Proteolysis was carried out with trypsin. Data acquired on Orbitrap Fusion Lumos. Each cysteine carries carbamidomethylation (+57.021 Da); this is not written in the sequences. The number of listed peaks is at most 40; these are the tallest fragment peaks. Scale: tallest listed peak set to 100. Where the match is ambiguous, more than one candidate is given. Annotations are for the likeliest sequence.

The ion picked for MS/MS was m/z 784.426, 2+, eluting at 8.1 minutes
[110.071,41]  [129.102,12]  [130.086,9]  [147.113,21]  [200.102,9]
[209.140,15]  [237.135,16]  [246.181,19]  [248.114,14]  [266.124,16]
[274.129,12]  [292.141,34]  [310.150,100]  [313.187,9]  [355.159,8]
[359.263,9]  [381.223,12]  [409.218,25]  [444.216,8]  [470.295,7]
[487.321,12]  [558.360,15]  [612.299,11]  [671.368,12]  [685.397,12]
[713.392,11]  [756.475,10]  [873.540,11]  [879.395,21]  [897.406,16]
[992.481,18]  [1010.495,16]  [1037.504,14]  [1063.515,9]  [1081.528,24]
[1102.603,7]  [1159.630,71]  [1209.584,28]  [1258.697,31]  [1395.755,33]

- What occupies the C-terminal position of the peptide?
  K, that is, lysine.

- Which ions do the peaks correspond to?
  147.113: y1
246.181: y2
359.263: y3
487.321: y4
558.360: y5
873.540: y8
1102.603: y10
1159.630: y11
1258.697: y12
1395.755: y13
310.150: b3
409.218: b4
897.406: b9
1010.495: b10
1081.528: b11
1209.584: b12
129.102: y1-H2O
130.086: y1-NH3
470.295: y4-NH3
292.141: b3-H2O
879.395: b9-H2O
992.481: b10-H2O
1063.515: b11-H2O
381.223: a4
200.102: int(AQ)
209.140: int(HV-CO)
237.135: int(HV)
313.187: int(LAQ)
110.071: H immonium

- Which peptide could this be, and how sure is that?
  ATHVGNDTTLAQIVK, almost certain

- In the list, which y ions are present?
  y1, y2, y3, y4, y5, y8, y10, y11, y12 and y13.

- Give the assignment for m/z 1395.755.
  The ion observed at m/z 1395.755 is y13. It represents the last 13 residues (HVGNDTTLAQIVK), charge 1+.

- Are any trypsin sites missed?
  Missed sites: 0.

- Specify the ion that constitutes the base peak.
  The peak at m/z 310.150 belongs to b3, i.e. the first 3 residues (ATH), charge 1+.